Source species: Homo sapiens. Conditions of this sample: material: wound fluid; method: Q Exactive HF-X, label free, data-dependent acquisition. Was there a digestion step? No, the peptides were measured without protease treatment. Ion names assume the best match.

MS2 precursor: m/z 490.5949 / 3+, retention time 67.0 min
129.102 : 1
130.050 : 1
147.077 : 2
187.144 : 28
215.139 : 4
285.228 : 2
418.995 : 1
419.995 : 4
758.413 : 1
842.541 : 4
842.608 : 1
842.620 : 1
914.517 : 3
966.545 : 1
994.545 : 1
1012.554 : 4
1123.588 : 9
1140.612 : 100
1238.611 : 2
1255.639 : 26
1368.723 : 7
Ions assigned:
147.077 → y1
758.413 → y7
914.517 → y8
1140.612 → y10
1255.639 → y11
1368.723 → y12
215.139 → b2
130.050 → y1-NH3
1123.588 → y10-NH3
1238.611 → y11-NH3
187.144 → a2
Shortlist:
  TLDPERLGREGVQ, very high, 99%
Precursor mass error: -0.4 ppm | Backbone bonds with an ion: 6 of 12 | Organism: Homo sapiens | Observed mass: 1468.763 Da